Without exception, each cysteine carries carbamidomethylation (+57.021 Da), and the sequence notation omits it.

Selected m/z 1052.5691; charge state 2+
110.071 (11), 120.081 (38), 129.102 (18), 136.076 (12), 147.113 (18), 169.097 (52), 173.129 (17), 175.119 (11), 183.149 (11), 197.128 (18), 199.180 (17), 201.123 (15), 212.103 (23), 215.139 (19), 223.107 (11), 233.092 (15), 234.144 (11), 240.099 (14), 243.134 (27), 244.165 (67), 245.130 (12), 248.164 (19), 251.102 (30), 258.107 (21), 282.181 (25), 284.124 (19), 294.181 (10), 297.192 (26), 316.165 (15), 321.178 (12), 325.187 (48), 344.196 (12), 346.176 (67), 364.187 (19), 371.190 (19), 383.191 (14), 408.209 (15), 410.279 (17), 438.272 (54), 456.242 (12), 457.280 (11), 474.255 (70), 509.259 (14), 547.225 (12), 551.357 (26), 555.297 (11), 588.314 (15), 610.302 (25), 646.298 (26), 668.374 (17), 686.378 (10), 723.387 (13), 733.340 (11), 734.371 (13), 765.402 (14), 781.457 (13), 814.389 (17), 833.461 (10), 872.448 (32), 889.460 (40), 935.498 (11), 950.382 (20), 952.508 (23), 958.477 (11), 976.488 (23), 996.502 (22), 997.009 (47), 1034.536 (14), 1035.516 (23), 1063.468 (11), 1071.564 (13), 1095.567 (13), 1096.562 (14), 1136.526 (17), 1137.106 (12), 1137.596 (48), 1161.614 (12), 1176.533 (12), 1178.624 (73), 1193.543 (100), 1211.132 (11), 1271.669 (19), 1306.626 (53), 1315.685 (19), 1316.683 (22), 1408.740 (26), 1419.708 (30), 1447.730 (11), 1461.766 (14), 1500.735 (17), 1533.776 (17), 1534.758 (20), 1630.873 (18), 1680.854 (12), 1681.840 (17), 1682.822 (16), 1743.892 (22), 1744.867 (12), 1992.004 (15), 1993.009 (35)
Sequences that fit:
  SLPADVIHTVIENLQPETK (probable)
Modifications: none | Molecular formula: C93H154N24O31 | Monoisotopic mass: 2103.1212 Da | Error: +1.2 ppm | Explained intensity: 13% | Cleavages seen: 8 of 18 | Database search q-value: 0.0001 | Protein: Collagen alpha-1(XII) chain (COL12A1, F1N401) | Organism: Bos taurus | Measured neutral mass: 2103.124 Da
Identified fragments:
y1	147.113
y2	248.164
y4	474.255
y8	958.477
y9	1071.564
y11	1271.669
y12	1408.740
y17²⁺	952.508
b2	201.123
b8	833.461
b15	1630.873
y1-H2O	129.102
y4-H2O	456.242
a2	173.129
imm. H	110.071
Probable second peptide in the scan: YSIIEQFPALPTLFSMHPTTGVITTSSSK [z=3] - y2 234.144, b2 251.102, y3 321.178, b3 364.187, y4 408.209, y5 509.259, y6 610.302, y7 723.387, b6 734.371, y12 1178.624, y13 1315.685, y19 1992.004

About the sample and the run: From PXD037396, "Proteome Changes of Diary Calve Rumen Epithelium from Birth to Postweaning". Origin (species): Bos taurus. The protein sample was treated with trypsin for digestion. Note that the data were acquired on Q Exactive HF with HCD fragmentation.